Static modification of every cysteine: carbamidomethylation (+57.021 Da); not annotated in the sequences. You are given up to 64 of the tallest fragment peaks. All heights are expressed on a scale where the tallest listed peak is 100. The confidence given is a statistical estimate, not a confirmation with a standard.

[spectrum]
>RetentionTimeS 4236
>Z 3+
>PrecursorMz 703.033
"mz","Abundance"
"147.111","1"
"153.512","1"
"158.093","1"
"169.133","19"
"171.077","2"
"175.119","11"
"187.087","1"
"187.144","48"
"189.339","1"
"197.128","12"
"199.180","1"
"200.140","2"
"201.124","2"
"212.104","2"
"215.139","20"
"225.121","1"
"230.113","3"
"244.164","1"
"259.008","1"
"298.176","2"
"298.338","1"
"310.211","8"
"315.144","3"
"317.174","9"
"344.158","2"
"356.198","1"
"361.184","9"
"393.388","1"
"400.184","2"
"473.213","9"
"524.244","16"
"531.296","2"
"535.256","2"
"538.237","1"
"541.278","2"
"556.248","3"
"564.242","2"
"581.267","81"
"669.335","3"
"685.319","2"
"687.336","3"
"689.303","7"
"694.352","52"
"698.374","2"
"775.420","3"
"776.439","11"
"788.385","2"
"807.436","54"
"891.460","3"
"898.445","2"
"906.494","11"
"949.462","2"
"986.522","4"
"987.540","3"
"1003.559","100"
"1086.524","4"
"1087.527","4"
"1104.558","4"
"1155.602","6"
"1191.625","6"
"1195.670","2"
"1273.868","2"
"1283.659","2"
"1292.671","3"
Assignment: TITGWQTQSTPVLLGYGER, probability 0.99
PTMs: none | Molecular formula: C94H147N25O30 | Monoisotopic mass: 2106.0746 Da | Cleavages seen: 12 of 18 | Source protein: 26S proteasome regulatory subunit RPN1 (SMACR_04798, A0A8S9A7L0) | Species: Sordaria macrospora | Order not shown by the fragments: T1-I2, T3-Q6, S9-T10, G17-E18
Identified fragments:
m/z 158.09: y1-NH3
m/z 175.12: y1
m/z 187.14: a2
m/z 197.13: b2-H2O
m/z 212.10: int. QT-H2O
m/z 215.14: b2
m/z 230.11: int. QT
m/z 298.18: b3-H2O
m/z 310.21: int. PVL
m/z 315.14: int. WQ
m/z 344.16: y3-NH3
m/z 361.18: y3
m/z 473.21: int. TGWQ
m/z 524.24: y4
m/z 541.28: b5-H2O
m/z 564.24: y5-NH3
m/z 581.27: y5
m/z 669.34: b6-H2O
m/z 687.34: b6
m/z 694.35: y6
m/z 788.39: b7
m/z 807.44: y7
m/z 898.45: b8-H2O
m/z 906.49: y8
m/z 986.52: y9-NH3
m/z 1003.56: y9
m/z 1086.52: b10-H2O
m/z 1087.53: b10-H2O isotope
m/z 1191.63: y11

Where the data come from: Derived from Sordaria macrospora. Recorded for this sample: strain: R19027 (wild type); genotype: wild type; genome: PRJNA391581; material: mycelium; time: 7 days; medium: BMM liquid medium; method: trypsin digestion, pH 8. The sample was digested using trypsin.